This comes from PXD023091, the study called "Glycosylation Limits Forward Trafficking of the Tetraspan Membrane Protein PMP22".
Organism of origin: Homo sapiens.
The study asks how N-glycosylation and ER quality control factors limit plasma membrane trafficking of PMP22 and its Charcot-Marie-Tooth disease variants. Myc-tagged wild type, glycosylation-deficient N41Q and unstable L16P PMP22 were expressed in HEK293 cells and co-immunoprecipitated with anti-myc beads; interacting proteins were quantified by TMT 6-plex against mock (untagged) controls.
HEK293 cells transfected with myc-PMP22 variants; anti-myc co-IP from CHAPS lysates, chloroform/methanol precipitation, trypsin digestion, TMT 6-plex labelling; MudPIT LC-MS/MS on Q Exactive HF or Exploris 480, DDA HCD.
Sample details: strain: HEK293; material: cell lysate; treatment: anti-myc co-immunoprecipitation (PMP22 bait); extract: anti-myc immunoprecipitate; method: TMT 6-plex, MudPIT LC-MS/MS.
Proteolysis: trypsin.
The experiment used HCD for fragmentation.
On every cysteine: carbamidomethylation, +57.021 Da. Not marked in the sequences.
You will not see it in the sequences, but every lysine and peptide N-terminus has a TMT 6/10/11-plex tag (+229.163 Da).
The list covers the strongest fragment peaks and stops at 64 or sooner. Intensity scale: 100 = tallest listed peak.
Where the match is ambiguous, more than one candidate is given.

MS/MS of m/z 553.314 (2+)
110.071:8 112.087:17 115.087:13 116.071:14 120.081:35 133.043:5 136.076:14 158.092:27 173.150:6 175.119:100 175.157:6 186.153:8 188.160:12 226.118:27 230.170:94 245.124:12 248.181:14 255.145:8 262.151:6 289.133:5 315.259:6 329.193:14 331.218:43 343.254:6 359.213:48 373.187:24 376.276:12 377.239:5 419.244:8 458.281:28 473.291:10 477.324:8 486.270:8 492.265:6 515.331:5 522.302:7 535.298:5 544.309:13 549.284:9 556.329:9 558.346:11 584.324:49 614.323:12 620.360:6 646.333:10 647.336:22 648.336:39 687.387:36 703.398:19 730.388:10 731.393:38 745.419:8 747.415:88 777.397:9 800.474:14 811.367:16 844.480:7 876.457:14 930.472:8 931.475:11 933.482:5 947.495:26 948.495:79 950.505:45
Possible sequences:
1. Q[Deamidated]PQFISR, almost certain, 98%
Modified residues: deamidation on Q1 | Calculated mass: 1104.6130 Da | Explained intensity: 51% | Residues the ladder does not order: P2-Q3
Assignments: imm R-NH3 = 112.087; imm F = 120.081; y1-NH3 = 158.092; y1 = 175.119; intact tag = 230.170; y2-NH3 = 245.124; y2 = 262.151; a1 = 331.218; b1 = 359.213; internal PQF = 373.187; internal PQFI = 486.270; y4 = 522.302; prec-H2O++ = 544.309; a3 = 556.329; b3 = 584.324; a4 = 703.398; y6-NH3 = 730.388; b4 = 731.393; y6 = 747.415; b5 = 844.480